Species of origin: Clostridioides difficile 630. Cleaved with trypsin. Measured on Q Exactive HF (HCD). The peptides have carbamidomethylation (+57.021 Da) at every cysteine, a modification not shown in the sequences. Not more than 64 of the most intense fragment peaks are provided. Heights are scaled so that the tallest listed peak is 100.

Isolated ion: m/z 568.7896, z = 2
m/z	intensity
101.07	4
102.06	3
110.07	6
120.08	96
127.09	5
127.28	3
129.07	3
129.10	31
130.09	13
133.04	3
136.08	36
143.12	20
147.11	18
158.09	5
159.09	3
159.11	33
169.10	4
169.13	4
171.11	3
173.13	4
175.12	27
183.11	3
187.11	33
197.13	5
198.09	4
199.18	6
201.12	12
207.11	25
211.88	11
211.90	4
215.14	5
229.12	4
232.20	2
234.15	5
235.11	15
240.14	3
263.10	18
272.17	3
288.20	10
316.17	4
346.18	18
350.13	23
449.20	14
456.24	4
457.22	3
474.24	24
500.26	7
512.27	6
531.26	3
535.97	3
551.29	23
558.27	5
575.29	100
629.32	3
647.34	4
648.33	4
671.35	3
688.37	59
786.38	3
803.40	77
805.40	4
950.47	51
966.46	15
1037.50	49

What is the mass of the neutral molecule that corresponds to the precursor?
With 1.00728 as the proton mass, (m/z − 1.00728) × 2 = 1135.565 Da.

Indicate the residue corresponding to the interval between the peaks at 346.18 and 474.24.
Taking the difference yields 128.06, in agreement with glutamine (Q), residue mass 128.06.

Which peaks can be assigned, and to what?
175.12 y1; 346.18 y3; 474.24 y4; 575.29 y5; 688.37 y6; 803.40 y7; 950.47 y8; 1037.50 y9; 187.11 b2; 449.20 b4; 158.09 y1-NH3; 457.22 y4-NH3; 558.27 y5-NH3; 671.35 y6-NH3; 786.38 y7-NH3; 169.10 b2-H2O; 316.17 b3-H2O; 159.11 a2; 197.13 int IT-H2O; 201.12 int DI-CO; 207.11 int SF-CO; 215.14 int IT; 229.12 int DI; 235.11 int SF; 263.10 int FD; 350.13 int SFD; 101.07 imm. Q; 120.08 imm. F

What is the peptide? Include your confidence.
VSFDITQGNR - near certain, 99%

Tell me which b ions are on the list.
b2 and b4.

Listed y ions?
y1, y3, y4, y5, y6, y7, y8 and y9.

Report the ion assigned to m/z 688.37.
The peak at m/z 688.37 is the ion y6, which here means the last 6 residues (ITQGNR), charge 1+.